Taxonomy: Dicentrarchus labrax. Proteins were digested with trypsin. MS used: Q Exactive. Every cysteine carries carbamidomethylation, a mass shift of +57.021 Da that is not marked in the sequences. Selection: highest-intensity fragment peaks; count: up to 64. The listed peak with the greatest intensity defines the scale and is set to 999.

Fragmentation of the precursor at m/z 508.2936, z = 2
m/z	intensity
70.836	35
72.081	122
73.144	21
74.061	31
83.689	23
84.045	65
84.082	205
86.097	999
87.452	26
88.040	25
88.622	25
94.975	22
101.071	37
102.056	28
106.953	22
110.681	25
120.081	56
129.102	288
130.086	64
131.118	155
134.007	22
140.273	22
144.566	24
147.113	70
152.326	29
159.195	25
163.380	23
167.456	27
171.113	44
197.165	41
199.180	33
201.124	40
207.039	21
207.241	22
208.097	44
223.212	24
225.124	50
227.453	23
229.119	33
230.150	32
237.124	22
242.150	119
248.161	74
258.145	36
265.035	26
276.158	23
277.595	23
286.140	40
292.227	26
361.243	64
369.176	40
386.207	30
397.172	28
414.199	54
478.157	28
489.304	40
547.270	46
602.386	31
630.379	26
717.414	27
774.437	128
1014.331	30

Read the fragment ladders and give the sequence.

The precursor sits at m/z 508.2936 with charge 2+, so the neutral mass is 1014.573 Da.

y ladder, starting at 19.018 for water plus a proton, read from the C-terminus:
y1 147.113: +128.095 = K
y2 248.161: +101.048 = T
y3 361.243: +113.082 = L/I
y4 489.304: +128.061 = Q
y5 602.386: +113.082 = L/I
y6 717.414: +115.028 = D
y7 774.437: +57.023 = G
End of the y ladder to MH+: 241.14 = a gap that fits L/I + Q (order open)

b series read N-terminus first; origin at a proton (1.007):
b2 242.150: +241.143 = a gap that fits L/I + Q (order open)
b4 414.199: +172.049 = a gap that fits D + G (order open)

Partial sequence: [gap 241.143]GDLQLTK. Each L may be isoleucine.

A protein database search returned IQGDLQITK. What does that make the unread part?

Gap 241.143 -> IQ (241.143)
Total: 1014.571 Da calculated, 1014.573 Da from the precursor.

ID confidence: 99%
Peak assignments: 147.113: y1, 248.161: y2, 361.243: y3, 489.304: y4, 602.386: y5, 717.414: y6, 774.437: y7, 242.150: b2, 414.199: b4, 129.102: y1-H2O, 130.086: y1-NH3, 230.150: y2-H2O, 225.124: b2-NH3, 397.172: b4-NH3, 201.124: int DL-CO, 229.119: int DL, 286.140: int GDL, 74.061: immonium T, 84.045: immonium Q-NH3, 84.082: immonium K-NH3, 86.097: immonium L/I, 88.040: immonium D, 101.071: immonium Q